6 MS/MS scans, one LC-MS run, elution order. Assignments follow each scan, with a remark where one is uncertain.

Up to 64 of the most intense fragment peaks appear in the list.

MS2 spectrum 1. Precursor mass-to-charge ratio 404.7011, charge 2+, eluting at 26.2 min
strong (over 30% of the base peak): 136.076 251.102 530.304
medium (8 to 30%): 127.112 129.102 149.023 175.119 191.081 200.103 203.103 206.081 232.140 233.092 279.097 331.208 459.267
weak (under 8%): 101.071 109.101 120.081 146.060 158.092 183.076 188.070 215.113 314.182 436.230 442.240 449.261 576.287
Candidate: DYAQVGR
Conf.: secure
Source protein: Haptoglobin (LOC100067869, F6XWM5)
Position in protein: 231-237
Precursor neutral mass: 807.388 Da
Assignments: y1 +R = 175.119, y2 +G = 232.140, y3 +V = 331.208, y4 +Q = 459.267, y5 +A = 530.304, b2 +DY = 279.097, y1-17 = 158.092, y2-17 = 215.113, y3-17 = 314.182, y4-17 = 442.240, a2 = 251.102, AQ internal = 200.103, imm(Q) = 101.071, imm(Y) = 136.076

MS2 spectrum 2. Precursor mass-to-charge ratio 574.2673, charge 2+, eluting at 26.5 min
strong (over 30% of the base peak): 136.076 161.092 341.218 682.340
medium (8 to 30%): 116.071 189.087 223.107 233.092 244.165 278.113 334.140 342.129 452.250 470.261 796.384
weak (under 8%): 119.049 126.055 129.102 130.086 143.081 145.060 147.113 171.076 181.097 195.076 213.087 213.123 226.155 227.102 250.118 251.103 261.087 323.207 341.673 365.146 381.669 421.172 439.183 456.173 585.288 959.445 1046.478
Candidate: TSYNPDEPPK
Conf.: secure
Source protein: Fibrinogen gamma chain (FGG, F6W2Y1)
Position in protein: 92-101
Precursor neutral mass: 1146.520 Da
Assignments: y1 +K = 147.113, y2 +P = 244.165, y3 +P = 341.218, y4 +E = 470.261, y5 +D = 585.288, y6 +P = 682.340, y6^2 = 341.673, y7 +N = 796.384, y8 +Y = 959.445, y9 +S = 1046.478, b2 +TS = 189.087, y1-18 = 129.102, y1-17 = 130.086, y2-18 = 226.155, y3-18 = 323.207, y4-18 = 452.250, b2-18 = 171.076, b3-18 = 334.140, a2 = 161.092, PD internal = 213.087, SY-28 internal = 223.107, EP internal = 227.102, SY-18 internal = 233.092, YN-28 internal = 250.118, SY internal = 251.103, YN internal = 278.113, PDE internal = 342.129, SYN internal = 365.146, PDEP internal = 439.183, NPDE internal = 456.173, imm(Y) = 136.076

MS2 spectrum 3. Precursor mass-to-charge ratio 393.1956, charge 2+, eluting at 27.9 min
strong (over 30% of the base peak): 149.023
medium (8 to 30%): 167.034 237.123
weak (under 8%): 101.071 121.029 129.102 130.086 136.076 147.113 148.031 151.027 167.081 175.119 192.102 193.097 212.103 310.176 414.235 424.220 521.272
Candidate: GPGYTYK
Conf.: uncertain
Precursor neutral mass: 784.377 Da
Assignments: y1 +K = 147.113, y2 +Y = 310.176, b3 +GPG = 212.103, y1-18 = 129.102, y1-17 = 130.086, imm(Y) = 136.076

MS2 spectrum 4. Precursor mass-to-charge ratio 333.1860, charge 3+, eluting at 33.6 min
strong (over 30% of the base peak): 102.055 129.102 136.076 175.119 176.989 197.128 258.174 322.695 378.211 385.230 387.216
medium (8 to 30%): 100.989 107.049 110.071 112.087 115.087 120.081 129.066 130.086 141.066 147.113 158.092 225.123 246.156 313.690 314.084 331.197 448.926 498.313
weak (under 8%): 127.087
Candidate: (pyro)-QLEERIAR
Conf.: secure
Source protein: Zinc finger protein 831 (ZNF831, F7AZ01)
Position in protein: 414-421
Precursor neutral mass: 996.536 Da
Assignments: y1 +R = 175.119, y2 +A = 246.156, y4^2 +RI = 258.174, y5^2 +E = 322.695, y6^2 +E = 387.216, b2 +(pyro)-QL = 225.123, y1-17 = 158.092, y4-17 = 498.313, y5-18^2 = 313.690, y6-18^2 = 378.211, a2 = 197.128, imm(E) = 102.055, imm(R-17) = 112.087

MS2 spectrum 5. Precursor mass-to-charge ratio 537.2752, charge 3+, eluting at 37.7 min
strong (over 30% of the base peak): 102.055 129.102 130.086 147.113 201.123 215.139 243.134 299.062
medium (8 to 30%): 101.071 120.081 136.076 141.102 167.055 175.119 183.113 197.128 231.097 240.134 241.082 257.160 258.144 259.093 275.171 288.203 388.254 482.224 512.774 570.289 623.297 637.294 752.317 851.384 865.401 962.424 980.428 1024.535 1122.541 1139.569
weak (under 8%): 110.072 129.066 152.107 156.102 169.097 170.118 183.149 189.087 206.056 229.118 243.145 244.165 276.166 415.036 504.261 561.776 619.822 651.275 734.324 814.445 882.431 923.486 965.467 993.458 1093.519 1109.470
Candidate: QWRDTYQSASVLR
Conf.: uncertain
Alternatives: QILSSYSWQEIQK (outside chance)
Different peptides fit this precursor.
Precursor neutral mass: 1608.804 Da
Assignments, taking the likeliest candidate: y1 +R = 175.119, y2 +L = 288.203, y8 = 923.486, y9 +T = 1024.535, y9^2 = 512.774, y10 +D = 1139.569, y10^2 = 570.289, y9-17^2 = 504.261, y10-17 = 1122.541, y10-17^2 = 561.776, a1 = 101.071, imm(Y) = 136.076

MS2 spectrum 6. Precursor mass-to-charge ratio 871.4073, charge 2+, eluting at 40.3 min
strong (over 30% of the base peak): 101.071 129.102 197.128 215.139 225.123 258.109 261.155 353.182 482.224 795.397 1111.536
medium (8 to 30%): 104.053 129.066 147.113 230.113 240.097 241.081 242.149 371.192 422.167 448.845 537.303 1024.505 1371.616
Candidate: ELQEMSTQGSNYINK
Conf.: probable
Alternatives: EQLEMSTQGSNYINK (outside chance)
These differ by one swap of neighbours.
Source protein: Clusterin (CLU, Q29482)
Position in protein: 29-43
Precursor neutral mass: 1740.800 Da
Assignments, taking the likeliest candidate: y1 +K = 147.113, y2 +N = 261.155, y4 +YI = 537.303, y7 +GSN = 795.397, y9 +TQ = 1024.505, y10 +S = 1111.536, y12 +EM = 1371.616, b3 +ELQ = 371.192, y1-18 = 129.102, b2-18 = 225.123, b3-18 = 353.182, b4-18 = 482.224, a2 = 215.139, TQ internal = 230.113, QE-18 internal = 240.097, LQ internal = 242.149, QE internal = 258.109, GSNY internal = 422.167, imm(Q) = 101.071, imm(M) = 104.053

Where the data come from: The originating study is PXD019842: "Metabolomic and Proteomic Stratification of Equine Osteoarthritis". This one is from Equus caballus. Experimental condition: material: synovial fluid; extract: ProteoMiner depleted. Digestion of the proteins employed trypsin. The instrument used was Q Exactive.